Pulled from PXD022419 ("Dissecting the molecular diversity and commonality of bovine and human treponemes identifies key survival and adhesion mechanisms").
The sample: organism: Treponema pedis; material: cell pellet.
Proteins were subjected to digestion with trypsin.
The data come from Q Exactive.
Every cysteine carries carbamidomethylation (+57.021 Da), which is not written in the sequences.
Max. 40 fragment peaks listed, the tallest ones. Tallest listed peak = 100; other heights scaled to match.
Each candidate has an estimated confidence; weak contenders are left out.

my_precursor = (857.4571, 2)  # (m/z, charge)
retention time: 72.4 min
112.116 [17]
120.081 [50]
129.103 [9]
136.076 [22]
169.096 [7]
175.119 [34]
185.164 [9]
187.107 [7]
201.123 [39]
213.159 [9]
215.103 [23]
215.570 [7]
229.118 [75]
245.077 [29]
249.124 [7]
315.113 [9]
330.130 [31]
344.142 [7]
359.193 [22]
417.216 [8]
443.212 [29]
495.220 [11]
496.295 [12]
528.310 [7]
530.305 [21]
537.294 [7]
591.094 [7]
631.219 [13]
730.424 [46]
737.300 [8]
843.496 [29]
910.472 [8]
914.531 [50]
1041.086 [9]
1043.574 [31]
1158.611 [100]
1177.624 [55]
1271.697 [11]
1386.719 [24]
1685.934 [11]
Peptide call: IDVDIDEAISLLQNR, probability 99%
Modifications: none; Formula: C73H124N20O27; Calculated monoisotopic mass: 1712.8945 Da; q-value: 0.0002; Protein match: Tex protein (TPE_1888, S5ZP07); Precursor neutral mass: 1712.900 Da
Peak labels:
175.119  y1
417.216  y3
530.305  y4
730.424  y6
843.496  y7
914.531  y8
1043.574  y9
1158.611  y10
1271.697  y11
1386.719  y12
229.118  b2
443.212  b4
201.123  a2
187.107  int. DV-CO
215.103  int. DV
245.077  int. DE
330.130  int. DVD
344.142  int. DID